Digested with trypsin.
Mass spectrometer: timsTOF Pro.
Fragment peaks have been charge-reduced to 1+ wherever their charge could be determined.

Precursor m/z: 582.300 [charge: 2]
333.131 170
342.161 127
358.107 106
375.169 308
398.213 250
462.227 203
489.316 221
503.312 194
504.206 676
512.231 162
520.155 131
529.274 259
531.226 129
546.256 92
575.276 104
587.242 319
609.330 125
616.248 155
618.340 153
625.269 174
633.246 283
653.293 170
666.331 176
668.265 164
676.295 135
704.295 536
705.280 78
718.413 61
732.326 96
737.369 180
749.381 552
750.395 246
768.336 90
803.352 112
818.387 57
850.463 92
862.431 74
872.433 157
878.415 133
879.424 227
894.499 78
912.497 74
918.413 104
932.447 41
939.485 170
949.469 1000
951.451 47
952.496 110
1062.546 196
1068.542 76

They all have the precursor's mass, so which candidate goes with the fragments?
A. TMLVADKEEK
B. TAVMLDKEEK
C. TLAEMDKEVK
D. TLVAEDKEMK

It is C, TLAEMDKEVK.

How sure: very high
Fragment annotation: y4 at 503.312 | y5 at 618.340 | y6 at 749.381 | y7 at 878.415 | y8 at 949.469 | y9 at 1062.546 | b5 at 546.256 | b8 at 918.413 | y8-NH3 at 932.447 | internal MDK at 375.169 | internal EMDK at 504.206